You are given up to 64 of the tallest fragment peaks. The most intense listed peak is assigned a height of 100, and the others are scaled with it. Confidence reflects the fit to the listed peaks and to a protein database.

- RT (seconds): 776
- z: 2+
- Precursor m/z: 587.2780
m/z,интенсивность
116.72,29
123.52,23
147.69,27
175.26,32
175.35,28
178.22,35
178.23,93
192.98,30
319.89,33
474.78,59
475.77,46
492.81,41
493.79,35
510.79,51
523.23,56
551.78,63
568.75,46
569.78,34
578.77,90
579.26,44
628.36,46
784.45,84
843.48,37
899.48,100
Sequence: NC[+57.0215]DGVSTHRK (confidence 90%)
Calculated mass: 1172.5357 Da
Precursor error: +4.9 ppm
Explained intensity: 28%
Bond coverage: 3 of 9
Observed mass: 1172.541 Da
Assignments:
628.36,y5
784.45,y7
899.48,y8
578.77,precursor-NH3^2

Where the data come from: Enzyme: trypsin. The measurements used Orbitrap Fusion Lumos as the mass spectrometer and HCD for fragmentation.